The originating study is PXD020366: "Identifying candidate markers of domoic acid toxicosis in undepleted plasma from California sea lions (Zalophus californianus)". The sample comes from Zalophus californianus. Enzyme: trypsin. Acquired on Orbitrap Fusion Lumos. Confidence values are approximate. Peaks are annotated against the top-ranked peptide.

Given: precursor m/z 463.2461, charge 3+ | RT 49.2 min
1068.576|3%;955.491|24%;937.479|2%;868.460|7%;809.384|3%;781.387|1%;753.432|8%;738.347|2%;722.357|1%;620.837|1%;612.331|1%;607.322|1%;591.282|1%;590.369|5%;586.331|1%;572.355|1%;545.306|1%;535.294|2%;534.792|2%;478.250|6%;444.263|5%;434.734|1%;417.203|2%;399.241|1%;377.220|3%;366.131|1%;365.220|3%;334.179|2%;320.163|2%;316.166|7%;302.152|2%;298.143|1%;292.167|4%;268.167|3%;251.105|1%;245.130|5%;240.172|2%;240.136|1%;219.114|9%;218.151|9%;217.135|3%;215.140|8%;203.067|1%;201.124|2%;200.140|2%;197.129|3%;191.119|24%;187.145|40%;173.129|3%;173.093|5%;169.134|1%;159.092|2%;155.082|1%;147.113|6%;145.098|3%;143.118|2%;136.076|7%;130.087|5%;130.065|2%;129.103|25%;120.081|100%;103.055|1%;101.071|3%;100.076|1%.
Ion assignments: Imm-F at 120.081, y1-H2O at 129.103, y1-NH3 at 130.087, Imm-Y at 136.076, AT-CO internal at 145.098, y1 at 147.113, AT-H2O internal at 155.082, AT internal at 173.093, TL-CO internal at 187.145, a2 at 191.119, TL-H2O internal at 197.129, y2-H2O at 200.140, y2-NH3 at 201.124, SD internal at 203.067, TL internal at 215.140, PF-CO internal at 217.135, y2 at 218.151, b2 at 219.114, PF internal at 245.130, a3 at 292.167, b3-H2O at 302.152, PFA internal at 316.166, b3 at 320.163, y3 at 365.220, SDY internal at 366.131, y6++ at 377.220, TLSD internal at 417.203, y7++ at 434.734, y4-H2O at 444.263, y8++ at 478.250, y9++ at 534.792, y9++ isotope at 535.294, y5 at 590.369, y11++ at 620.837, y6 at 753.432, y7 at 868.460, y8-H2O at 937.479, y8 at 955.491, y9 at 1068.576
Likeliest peptide: FATLSDYKPFAK
Probability correct: 0.99
Other possibilities: nothing close
Mods: none
Formula: C67H98N14O18
Calculated mass: 1386.7184 Da
Bond coverage: 10 of 11
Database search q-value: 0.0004
Taxon: Zalophus californianus
Observed mass: 1386.716 Da
Order not shown by the fragments: K8-P9